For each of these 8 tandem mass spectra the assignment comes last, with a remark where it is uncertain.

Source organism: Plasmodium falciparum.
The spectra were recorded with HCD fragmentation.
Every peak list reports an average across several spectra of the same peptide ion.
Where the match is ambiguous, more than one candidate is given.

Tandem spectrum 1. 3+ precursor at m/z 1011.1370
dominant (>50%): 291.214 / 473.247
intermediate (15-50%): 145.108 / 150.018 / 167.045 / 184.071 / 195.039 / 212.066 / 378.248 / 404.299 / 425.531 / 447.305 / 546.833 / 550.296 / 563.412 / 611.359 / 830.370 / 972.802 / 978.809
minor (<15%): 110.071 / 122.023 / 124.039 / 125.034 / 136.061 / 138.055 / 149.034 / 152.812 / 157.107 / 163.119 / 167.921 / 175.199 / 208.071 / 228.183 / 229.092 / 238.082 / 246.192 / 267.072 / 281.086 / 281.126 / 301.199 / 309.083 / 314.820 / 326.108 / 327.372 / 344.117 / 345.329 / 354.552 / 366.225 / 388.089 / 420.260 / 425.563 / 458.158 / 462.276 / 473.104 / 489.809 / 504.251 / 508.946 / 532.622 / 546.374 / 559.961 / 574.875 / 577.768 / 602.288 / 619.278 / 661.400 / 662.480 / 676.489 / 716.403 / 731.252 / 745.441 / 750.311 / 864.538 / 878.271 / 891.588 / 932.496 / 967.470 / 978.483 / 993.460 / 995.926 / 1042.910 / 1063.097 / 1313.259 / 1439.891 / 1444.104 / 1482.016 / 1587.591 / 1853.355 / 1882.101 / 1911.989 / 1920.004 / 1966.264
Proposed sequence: [iTRAQ4plex]-NVDENNNENDS[Phospho]NLNENSTNLK[iTRAQ4plex]K[iTRAQ4plex]
Reliability: 0.65
Lower-ranked matches: [iTRAQ4plex]-NVDENNNENDSNLNENS[Phospho]TNLK[iTRAQ4plex]K[iTRAQ4plex] - 0.25
The peaks do not settle the modification site.
Annotation for the leading candidate: {"whole tag": 145.108, "y1": 291.214, "b3": 473.247, "y6(2+)": 489.809, "y2-17": 546.374, "y7(2+)": 546.833, "y2": 563.412, "b4": 602.288, "y8(2+)": 611.359, "y3": 676.489, "y10-17(2+)": 716.403, "b6": 830.370, "y5": 891.588, "precursor-98(3+)": 978.483, "precursor-98(3+) iso1": 978.809}

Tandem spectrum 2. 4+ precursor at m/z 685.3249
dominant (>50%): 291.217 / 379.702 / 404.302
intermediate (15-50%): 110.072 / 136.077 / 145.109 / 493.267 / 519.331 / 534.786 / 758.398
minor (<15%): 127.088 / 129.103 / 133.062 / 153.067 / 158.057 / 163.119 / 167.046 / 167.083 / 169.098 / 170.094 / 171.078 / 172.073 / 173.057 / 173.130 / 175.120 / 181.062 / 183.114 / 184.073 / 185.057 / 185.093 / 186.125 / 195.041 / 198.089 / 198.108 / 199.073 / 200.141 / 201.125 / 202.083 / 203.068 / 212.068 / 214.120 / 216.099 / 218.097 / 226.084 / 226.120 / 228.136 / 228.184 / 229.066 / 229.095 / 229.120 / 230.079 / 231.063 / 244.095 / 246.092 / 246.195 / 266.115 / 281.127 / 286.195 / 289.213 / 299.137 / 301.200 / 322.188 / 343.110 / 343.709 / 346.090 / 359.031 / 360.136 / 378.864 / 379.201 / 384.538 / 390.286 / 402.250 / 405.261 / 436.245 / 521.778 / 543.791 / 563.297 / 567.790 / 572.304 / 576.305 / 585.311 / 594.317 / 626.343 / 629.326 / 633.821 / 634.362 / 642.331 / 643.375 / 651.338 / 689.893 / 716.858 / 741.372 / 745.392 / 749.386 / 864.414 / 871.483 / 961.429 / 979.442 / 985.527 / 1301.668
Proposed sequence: [iTRAQ4plex]-RLNDDINTTNMNNVDDDDDLK[iTRAQ4plex]
Reliability: 0.99
Modifications: an iTRAQ 4-plex tag on the N-terminus and an iTRAQ 4-plex tag on K21 | Molecular formula: C104[13C]6H180N32[15N]2O45S | Share of listed intensity explained: 70% | Backbone bonds with an ion: 15 of 20
Annotation: {"whole tag": 145.109, "int(NV-28)": 186.125, "int(NT-18)": 198.089, "int(LN-28)": 200.141, "int(DI-28)": 201.125, "int(ND-28)": 202.083, "int(DD-28)": 203.068, "int(NV)": 214.120, "int(NT)": 216.099, "int(NM-28)": 218.097, "int(LN)": 228.136, "int(NN)": 229.095, "int(DI)": 229.120, "int(ND)": 230.079, "int(DD)": 231.063, "int(NM)": 246.092, "y1": 291.217, "b4(2+)": 322.188, "int(DDD)": 346.090, "int(NMN)": 360.136, "b5(2+)": 379.702, "y2": 404.302, "b6(2+)": 436.245, "b7(2+)": 493.267, "y3": 519.331, "b8-18(2+)": 534.786, "b8(2+)": 543.791, "b9-18(2+)": 585.311, "b9(2+)": 594.317, "b4-17": 626.343, "y4": 634.362, "b10-18(2+)": 642.331, "b4": 643.375, "b10(2+)": 651.338, "b11(2+)": 716.858, "b5-17": 741.372, "y5": 749.386, "b5": 758.398, "y6": 864.414, "b6": 871.483, "y7-18": 961.429, "y7": 979.442, "b7": 985.527, "b10": 1301.668}

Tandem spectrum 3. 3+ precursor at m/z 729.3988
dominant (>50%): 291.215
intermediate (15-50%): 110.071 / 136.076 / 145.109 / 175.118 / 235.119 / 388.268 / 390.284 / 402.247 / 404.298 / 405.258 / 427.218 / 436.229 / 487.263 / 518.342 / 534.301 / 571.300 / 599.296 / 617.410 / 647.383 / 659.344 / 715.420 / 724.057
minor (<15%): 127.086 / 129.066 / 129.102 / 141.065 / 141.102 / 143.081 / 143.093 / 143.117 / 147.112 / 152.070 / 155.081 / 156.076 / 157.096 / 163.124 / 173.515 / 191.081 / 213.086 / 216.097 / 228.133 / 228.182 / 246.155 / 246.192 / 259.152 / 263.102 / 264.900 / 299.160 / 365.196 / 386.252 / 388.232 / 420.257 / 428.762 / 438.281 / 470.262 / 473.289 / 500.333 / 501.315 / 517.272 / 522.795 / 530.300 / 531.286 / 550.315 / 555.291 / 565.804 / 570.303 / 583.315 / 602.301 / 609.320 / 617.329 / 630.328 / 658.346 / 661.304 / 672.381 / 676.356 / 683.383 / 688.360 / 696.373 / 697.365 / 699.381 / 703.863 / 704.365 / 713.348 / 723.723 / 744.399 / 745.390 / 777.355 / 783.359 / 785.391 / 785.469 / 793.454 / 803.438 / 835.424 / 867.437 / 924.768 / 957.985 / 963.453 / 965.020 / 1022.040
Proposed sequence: [iTRAQ4plex]-NVENQEK[iTRAQ4plex]EFYVLNK[iTRAQ4plex]
Reliability: 0.99
Modifications: an iTRAQ 4-plex tag on the N-terminus, an iTRAQ 4-plex tag on K7 and an iTRAQ 4-plex tag on K14 | Molecular formula: C90[13C]9H156N23[15N]3O29 | Share of listed intensity explained: 32% | Backbone bonds with an ion: 9 of 13
Annotation: {"imm(Y)": 136.076, "whole tag": 145.109, "b1": 259.152, "y1": 291.215, "y2-17": 388.232, "y2": 405.258, "b3": 487.263, "y3-18": 500.333, "y3-17": 501.315, "y3": 518.342, "int(QEK[iTRAQ4plex])": 530.300, "int(EK[iTRAQ4plex]E)": 531.286, "b7(2+)": 565.804, "y4": 617.410, "b8(2+)": 630.328, "int(QEK[iTRAQ4plex]E)": 659.344, "b9(2+)": 703.863, "b9(2+) iso1": 704.365, "precursor-17(3+)": 723.723, "precursor-17(3+) iso1": 724.057, "b10(2+)": 785.391}

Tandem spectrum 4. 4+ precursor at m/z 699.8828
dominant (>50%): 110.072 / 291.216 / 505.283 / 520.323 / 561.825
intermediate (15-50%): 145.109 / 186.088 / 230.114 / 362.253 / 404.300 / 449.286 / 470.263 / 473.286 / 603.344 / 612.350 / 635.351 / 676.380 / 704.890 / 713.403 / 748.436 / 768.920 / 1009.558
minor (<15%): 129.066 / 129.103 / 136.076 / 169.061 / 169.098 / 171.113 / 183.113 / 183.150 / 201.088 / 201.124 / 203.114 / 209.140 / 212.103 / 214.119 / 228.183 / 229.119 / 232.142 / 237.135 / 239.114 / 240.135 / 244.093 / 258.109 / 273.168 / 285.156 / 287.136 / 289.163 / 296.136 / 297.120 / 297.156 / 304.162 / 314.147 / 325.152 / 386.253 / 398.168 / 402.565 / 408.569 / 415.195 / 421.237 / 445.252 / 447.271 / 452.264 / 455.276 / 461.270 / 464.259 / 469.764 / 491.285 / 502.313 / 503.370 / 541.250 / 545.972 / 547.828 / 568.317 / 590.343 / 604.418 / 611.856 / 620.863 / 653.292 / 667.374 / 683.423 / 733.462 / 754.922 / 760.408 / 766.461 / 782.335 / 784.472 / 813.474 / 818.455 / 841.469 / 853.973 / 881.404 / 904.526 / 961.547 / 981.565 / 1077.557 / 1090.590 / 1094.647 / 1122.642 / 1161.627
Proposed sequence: [iTRAQ4plex]-SPRPTSAPAITQGQVAEGGVLDASAK[iTRAQ4plex]
Reliability: 0.99
Modifications: an iTRAQ 4-plex tag on the N-terminus and an iTRAQ 4-plex tag on K26 | Molecular formula: C114[13C]6H202N34[15N]2O40 | Share of listed intensity explained: 68% | Backbone bonds with an ion: 19 of 25
Annotation: {"whole tag": 145.109, "int(AP)": 169.098, "int(VA)": 171.113, "int(QG)": 186.088, "int(AE)": 201.088, "int(LD-28)": 201.124, "int(TQ-18)": 212.103, "int(GGV)": 214.119, "int(LD)": 229.119, "int(TQ)": 230.114, "b1": 232.142, "int(APA)": 240.135, "int(EGG)": 244.093, "int(AEG)": 258.109, "int(GQV)": 285.156, "int(TQG)": 287.136, "y1": 291.216, "int(QGQ)": 314.147, "y2": 362.253, "int(TQGQ)": 415.195, "b7(2+)": 421.237, "y3": 449.286, "int(PRPT)": 452.264, "b8(2+)": 469.764, "y4-18": 502.313, "b9(2+)": 505.283, "y4": 520.323, "b10(2+)": 561.825, "int(PAITQG)": 568.317, "b11-18(2+)": 603.344, "b11(2+)": 612.350, "y5": 635.351, "b12-18(2+)": 667.374, "b12(2+)": 676.380, "b13(2+)": 704.890, "y6": 748.436, "b14-17(2+)": 760.408, "b14(2+)": 768.920, "a7": 813.474, "b15(2+)": 818.455, "b7": 841.469, "b16(2+)": 853.973, "y8": 904.526, "y9": 961.547, "a9": 981.565, "b9": 1009.558, "y10": 1090.590, "a10": 1094.647, "b10": 1122.642, "y11": 1161.627}

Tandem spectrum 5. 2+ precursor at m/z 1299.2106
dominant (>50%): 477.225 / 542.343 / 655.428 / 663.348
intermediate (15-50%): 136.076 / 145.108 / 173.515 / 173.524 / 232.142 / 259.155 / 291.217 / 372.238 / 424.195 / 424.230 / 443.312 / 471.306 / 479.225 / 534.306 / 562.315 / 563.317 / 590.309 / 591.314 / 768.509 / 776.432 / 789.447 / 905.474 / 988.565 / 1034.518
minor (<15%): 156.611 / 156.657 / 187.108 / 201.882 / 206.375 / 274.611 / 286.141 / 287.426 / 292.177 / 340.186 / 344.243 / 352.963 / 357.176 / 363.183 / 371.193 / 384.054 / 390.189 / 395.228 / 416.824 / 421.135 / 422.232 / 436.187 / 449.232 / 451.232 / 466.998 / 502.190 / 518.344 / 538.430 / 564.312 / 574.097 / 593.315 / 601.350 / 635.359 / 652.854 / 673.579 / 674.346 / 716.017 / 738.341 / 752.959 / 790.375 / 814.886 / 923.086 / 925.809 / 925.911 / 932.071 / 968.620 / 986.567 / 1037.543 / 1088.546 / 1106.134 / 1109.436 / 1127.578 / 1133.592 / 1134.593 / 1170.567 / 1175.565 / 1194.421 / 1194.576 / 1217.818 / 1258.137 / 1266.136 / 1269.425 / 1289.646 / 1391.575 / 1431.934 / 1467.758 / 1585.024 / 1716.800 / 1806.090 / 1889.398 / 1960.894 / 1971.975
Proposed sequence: [iTRAQ4plex]-NIVALIIDSDYTFPLMENIK[iTRAQ4plex]
Reliability: 0.99
Modifications: an iTRAQ 4-plex tag on the N-terminus and an iTRAQ 4-plex tag on K20 | Molecular formula: C114[13C]6H193N25[15N]2O34S | Share of listed intensity explained: 28% | Backbone bonds with an ion: 9 of 19
Annotation: {"imm(Y)": 136.076, "whole tag": 145.108, "b1": 259.155, "y1": 291.217, "a2": 344.243, "int(ENI)": 357.176, "b2": 372.238, "a3": 443.312, "b3": 471.306, "y3": 518.344, "b4": 542.343, "b5": 655.428, "b6": 768.509, "y7": 988.565}

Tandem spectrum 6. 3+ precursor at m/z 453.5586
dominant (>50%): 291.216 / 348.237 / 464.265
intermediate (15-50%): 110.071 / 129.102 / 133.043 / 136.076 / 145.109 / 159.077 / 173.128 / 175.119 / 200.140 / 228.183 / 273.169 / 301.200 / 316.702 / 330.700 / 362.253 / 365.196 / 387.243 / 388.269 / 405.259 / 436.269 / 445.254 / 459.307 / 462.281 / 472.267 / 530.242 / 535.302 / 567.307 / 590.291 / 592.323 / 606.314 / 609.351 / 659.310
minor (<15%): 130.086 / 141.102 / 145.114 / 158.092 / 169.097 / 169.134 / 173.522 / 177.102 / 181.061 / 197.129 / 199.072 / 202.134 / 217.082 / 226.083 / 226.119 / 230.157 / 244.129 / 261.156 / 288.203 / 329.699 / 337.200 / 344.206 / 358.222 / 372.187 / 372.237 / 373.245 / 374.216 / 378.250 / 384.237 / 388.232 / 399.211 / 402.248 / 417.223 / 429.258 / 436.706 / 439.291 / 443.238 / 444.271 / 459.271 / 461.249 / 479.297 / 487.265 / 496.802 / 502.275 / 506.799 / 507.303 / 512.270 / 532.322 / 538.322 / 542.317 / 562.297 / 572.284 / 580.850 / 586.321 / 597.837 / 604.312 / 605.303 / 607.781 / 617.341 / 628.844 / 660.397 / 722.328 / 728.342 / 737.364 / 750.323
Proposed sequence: [iTRAQ4plex]-QTSEC[Carbamidomethyl]FNGK[iTRAQ4plex]
Reliability: 0.99
Modifications: an iTRAQ 4-plex tag on the N-terminus, carbamidomethylation on C5 and an iTRAQ 4-plex tag on K9 | Molecular formula: C51[13C]6H91N15[15N]2O19S | Share of listed intensity explained: 28% | Backbone bonds with an ion: 8 of 8
Annotation: {"imm(C(cam))": 133.043, "whole tag": 145.109, "b1": 273.169, "y1": 291.216, "y2": 348.237, "b2": 374.216, "b3-18": 443.238, "y3-18": 444.271, "y3-17": 445.254, "b3": 461.249, "y3": 462.281, "a4": 562.297, "b4-18": 572.284, "b4": 590.291, "y4-17": 592.323, "y4": 609.351, "a5": 722.328, "b5": 750.323}

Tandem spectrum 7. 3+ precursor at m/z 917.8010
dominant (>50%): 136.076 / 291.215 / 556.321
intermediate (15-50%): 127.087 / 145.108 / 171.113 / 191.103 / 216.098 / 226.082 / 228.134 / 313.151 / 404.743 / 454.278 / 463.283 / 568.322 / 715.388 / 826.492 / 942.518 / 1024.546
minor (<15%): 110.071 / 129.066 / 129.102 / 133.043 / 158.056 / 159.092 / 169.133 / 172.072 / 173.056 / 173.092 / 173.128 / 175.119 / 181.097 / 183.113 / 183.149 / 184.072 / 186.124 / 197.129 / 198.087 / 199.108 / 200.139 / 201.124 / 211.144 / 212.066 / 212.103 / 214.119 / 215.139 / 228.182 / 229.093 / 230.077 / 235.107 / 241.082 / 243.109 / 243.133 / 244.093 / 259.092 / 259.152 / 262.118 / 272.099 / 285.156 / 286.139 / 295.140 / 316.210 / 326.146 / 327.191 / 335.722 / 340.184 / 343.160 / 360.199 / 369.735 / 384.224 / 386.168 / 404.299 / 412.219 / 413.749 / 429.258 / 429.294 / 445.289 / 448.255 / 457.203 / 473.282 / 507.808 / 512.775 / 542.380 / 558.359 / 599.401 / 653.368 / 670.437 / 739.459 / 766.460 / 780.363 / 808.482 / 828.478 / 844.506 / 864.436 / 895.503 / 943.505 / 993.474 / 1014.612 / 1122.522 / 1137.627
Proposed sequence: [iTRAQ4plex]-NTLT[Phospho]PLEELYPTNVNLFNYK[iTRAQ4plex]
Reliability: 0.99
Modifications: an iTRAQ 4-plex tag on the N-terminus, phosphorylation on T4 and an iTRAQ 4-plex tag on K20 | Molecular formula: C118[13C]6H192N27[15N]2O39P | Share of listed intensity explained: 42% | Backbone bonds with an ion: 12 of 19
Annotation: {"imm(Y)": 136.076, "whole tag": 145.108, "b1": 259.152, "y1": 291.215, "int(PTN-18)": 295.140, "int(PTN)": 313.151, "int(PLE)": 340.184, "b2": 360.199, "int(PTNV)": 412.219, "a3": 445.289, "y2": 454.278, "b3": 473.282, "b4-98": 556.321, "y3": 568.322, "b5-98": 653.368, "y4": 715.388, "b6-98": 766.460, "y5": 828.478, "b6": 864.436, "b7-98": 895.503, "y6": 942.518, "b7": 993.474, "b8-98": 1024.546, "b8": 1122.522, "b9-98": 1137.627}

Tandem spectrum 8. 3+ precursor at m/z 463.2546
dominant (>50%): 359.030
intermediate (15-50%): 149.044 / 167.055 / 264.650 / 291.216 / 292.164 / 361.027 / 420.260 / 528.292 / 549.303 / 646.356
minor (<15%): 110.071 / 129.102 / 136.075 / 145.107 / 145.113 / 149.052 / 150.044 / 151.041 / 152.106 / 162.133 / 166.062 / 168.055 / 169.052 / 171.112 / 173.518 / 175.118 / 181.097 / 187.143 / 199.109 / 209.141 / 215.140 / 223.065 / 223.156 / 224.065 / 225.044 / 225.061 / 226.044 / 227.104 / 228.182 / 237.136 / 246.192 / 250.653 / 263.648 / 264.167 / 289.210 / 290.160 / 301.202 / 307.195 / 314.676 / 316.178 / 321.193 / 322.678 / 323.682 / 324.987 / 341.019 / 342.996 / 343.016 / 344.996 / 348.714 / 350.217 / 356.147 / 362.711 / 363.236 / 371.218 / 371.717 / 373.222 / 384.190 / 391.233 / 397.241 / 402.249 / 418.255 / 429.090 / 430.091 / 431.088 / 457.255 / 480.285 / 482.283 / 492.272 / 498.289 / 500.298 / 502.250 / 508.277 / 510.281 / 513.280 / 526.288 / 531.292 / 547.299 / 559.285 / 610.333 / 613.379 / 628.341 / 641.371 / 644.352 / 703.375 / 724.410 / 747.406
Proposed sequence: [iTRAQ4plex]-M[Oxidation]VHLTPEEK[iTRAQ4plex]
Reliability: 0.99
Modifications: an iTRAQ 4-plex tag on the N-terminus, oxidation on M1 and an iTRAQ 4-plex tag on K9 | Molecular formula: C55[13C]6H102N14[15N]2O18S | Share of listed intensity explained: 25% | Backbone bonds with an ion: 5 of 8
Annotation: {"imm(H)": 110.071, "whole tag": 145.113, "y1": 291.216, "y4-18(2+)": 314.676, "y4(2+)": 323.682, "int(VHL)": 350.217, "int(PEE)": 356.147, "y2-18": 402.249, "y2": 420.260, "precursor-18(3+)": 457.255, "y3-18": 531.292, "y3": 549.303, "y4-18": 628.341, "y4": 646.356, "y5": 747.406}